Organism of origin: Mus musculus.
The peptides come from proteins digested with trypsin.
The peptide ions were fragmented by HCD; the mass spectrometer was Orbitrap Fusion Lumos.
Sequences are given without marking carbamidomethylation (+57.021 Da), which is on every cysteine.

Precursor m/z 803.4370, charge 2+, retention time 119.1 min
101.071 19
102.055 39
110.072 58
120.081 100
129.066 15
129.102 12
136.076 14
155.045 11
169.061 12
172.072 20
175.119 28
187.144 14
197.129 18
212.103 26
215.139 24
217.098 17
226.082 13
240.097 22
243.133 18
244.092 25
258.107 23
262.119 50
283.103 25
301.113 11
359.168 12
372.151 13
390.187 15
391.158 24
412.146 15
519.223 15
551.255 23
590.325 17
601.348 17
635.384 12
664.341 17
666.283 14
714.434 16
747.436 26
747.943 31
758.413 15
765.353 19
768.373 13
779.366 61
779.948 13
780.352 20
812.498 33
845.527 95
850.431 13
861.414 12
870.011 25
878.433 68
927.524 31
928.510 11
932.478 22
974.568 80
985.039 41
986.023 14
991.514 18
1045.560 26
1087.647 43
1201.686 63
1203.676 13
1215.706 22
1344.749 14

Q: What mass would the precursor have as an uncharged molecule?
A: 1604.859 Da, which is the difference m/z − 1.00728 multiplied by 2.

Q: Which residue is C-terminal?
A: Arginine [R].

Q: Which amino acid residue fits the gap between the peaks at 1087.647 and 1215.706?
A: The observed gap, 128.059, agrees with the residue mass of glutamine (Q), 128.059.

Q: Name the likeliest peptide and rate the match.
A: {"FNEQIEPIYALLR": 0.99}

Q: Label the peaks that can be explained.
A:
120.081,F immonium
845.527,y7
974.568,y8
262.119,b2
1087.647,y9
102.055,E immonium
175.119,y1
391.158,b3
1215.706,y10
101.071,Q immonium
519.223,b4
1344.749,y11
136.076,Y immonium
372.151,int. NEQ
635.384,y5